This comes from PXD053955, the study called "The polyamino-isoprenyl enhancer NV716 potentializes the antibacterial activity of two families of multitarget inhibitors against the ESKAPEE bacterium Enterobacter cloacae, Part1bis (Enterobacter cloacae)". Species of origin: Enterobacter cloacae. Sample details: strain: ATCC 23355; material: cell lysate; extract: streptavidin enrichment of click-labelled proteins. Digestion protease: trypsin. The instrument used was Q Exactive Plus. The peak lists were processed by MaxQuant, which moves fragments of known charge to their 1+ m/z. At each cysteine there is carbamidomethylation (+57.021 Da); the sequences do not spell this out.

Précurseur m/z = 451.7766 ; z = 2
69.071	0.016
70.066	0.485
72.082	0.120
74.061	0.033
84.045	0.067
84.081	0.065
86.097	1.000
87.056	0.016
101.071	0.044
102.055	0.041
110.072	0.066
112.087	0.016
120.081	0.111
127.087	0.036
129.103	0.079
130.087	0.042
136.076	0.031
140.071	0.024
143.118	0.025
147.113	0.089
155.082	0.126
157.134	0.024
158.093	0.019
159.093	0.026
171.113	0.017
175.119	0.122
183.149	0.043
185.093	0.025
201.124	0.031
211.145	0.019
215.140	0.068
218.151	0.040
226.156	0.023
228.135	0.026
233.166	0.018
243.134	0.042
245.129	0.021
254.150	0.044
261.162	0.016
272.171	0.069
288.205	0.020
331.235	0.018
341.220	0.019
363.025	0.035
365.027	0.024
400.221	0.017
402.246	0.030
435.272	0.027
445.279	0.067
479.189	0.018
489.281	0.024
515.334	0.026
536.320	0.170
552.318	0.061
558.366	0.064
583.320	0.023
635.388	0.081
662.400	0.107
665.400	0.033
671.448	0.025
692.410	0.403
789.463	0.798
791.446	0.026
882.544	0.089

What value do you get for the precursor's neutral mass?
901.539 Da [(m/z − 1.00728) × 2].

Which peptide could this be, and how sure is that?
IPGVTFIR
Posterior probability: 0.99

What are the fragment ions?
{"70.066": "imm P", "72.082": "imm V", "74.061": "imm T", "86.097": "imm L/I", "112.087": "imm R-NH3", "120.081": "imm F", "127.087": "PG-CO internal", "155.082": "PG internal", "158.093": "y1-NH3", "175.119": "y1", "183.149": "a2", "201.124": "VT internal", "211.145": "b2", "233.166": "FI-CO internal", "254.150": "PGV internal", "261.162": "FI internal", "288.205": "y2", "435.272": "y3", "536.320": "y4", "635.388": "y5", "692.410": "y6", "789.463": "y7"}

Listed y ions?
y1, y2, y3, y4, y5, y6 and y7.

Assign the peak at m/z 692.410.
Peak at m/z 692.410, assigned y6: the last 6 residues (GVTFIR), charge 1+.